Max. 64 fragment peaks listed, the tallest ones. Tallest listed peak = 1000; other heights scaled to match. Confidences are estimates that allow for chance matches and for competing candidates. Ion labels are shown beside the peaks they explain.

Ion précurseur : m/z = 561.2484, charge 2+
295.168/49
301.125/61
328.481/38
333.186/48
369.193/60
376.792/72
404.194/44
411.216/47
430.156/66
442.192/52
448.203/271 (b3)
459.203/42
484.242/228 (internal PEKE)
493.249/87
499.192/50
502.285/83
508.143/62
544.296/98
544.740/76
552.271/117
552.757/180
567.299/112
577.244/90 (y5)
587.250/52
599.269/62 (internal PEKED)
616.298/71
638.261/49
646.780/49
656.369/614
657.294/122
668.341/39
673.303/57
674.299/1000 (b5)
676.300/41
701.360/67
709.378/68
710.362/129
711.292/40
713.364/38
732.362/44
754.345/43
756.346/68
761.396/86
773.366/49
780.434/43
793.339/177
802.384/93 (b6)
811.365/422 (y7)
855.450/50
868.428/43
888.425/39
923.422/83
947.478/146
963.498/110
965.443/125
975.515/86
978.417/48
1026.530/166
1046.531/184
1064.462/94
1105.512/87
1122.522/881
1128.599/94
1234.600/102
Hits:
1) FYHPEKEDG - 0.95
Modifications: none
Monoisotopic mass: 1120.4825 Da
Precursor mass error: -0.3 ppm
Explained intensity: 27%
From protein: Complement C3 (C3, P01024)
Protein positions: 1492-1500
Peptide ends: one end was not made by the enzyme
Order not shown by the fragments: F1-Y2, E7-G9

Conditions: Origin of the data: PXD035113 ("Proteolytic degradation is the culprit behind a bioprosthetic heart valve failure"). Sample species: Homo sapiens. The enzyme used for digestion was trypsin. Measurements were performed with maXis as the instrument.